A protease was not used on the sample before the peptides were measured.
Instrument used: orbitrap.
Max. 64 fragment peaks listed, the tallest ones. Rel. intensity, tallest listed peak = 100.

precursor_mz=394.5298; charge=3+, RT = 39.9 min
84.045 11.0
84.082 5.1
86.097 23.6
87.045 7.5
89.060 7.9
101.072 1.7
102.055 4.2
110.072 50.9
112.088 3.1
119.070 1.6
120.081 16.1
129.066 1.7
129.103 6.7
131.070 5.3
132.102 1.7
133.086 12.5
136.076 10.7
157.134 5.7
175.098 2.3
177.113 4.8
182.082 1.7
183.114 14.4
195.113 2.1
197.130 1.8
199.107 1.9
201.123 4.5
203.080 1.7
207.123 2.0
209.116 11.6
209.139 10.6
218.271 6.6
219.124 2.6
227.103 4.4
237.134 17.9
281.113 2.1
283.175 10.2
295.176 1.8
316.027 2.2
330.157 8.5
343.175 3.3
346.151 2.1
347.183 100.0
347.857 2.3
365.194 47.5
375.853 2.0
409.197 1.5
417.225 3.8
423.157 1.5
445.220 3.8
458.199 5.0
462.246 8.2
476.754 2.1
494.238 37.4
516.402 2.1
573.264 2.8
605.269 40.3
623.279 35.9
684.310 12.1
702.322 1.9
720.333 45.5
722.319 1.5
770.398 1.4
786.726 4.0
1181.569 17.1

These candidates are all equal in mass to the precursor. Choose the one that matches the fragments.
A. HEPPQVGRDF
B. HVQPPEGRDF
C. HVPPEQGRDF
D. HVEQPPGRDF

Best fit: B
Matches (b and y ions) = 2 for A, 9 for B, 4 for C and 4 for D.

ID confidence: 0.99
Identified fragments: 347.18: b3-H2O, 110.07: imm. H, 365.19: b3, 720.33: y6, 605.27: y5-H2O, 494.24: y4, 623.28: y5, 237.13: b2, 1181.57: precursor, 120.08: imm. F, 84.05: imm. E-H2O, 209.14: a2, 462.25: b4, 458.20: internal EGRD, 227.10: internal PE, 102.06: imm. E, 445.22: b4-NH3, 343.18: internal EGR, 112.09: imm. R-NH3, 219.12: b2-H2O, 281.11: y2, 195.11: internal PP, 702.32: y6-H2O, 199.11: internal PE-CO, 101.07: imm. Q, 119.07: b2^2, 409.20: y7^2